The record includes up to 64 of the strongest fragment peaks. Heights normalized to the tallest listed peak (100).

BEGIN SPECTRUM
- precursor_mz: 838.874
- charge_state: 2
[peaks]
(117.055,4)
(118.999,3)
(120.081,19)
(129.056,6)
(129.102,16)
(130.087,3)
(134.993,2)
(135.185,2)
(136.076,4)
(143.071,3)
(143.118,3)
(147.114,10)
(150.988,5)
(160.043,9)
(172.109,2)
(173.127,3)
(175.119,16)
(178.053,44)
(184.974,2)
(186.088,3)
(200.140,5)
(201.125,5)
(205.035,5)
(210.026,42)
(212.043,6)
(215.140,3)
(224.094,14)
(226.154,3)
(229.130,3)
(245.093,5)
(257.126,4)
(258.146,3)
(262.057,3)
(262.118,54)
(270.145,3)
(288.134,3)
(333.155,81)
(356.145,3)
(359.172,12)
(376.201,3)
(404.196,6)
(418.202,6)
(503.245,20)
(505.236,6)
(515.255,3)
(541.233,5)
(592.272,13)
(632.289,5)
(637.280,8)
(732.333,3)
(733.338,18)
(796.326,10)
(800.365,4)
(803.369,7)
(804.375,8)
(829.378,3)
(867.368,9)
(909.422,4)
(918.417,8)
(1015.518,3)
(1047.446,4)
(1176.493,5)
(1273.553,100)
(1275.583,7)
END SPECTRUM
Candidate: FNAAPEENATEGPSDK (secure)
Mods: none; Chemical formula: C70H105N19O29; Source protein: Transcription regulatory protein SNF12 (SNF12, P53628); Protein's organism: Saccharomyces cerevisiae
What each peak is: 120.081 imm(F); 129.102 y1-H2O; 130.087 y1-NH3; 147.114 y1; 186.088 int. NA; 245.093 b2-NH3; 257.126 int. NAA; 262.118 b2; 333.155 b3; 356.145 int. PEE; 404.196 b4; 503.245 y5; 632.289 y6; 637.280 y12++; 733.338 y7; 804.375 y8; 918.417 y9; 1047.446 y10; 1176.493 y11; 1273.553 y12

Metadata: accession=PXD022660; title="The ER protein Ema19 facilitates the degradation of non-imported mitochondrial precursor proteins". Organisms in this study: Chlamydomonas reinhardtii and Saccharomyces cerevisiae. Conditions of this sample: material: cell lysate; medium: full medium with 2% glucose; extract: GFP-Trap co-immunoprecipitation, on-bead tryptic digest. The enzyme used for digestion was trypsin. Instrument used: Q Exactive HF. Multiply charged fragments may be listed at their singly charged m/z, since the data were charge-deconvoluted.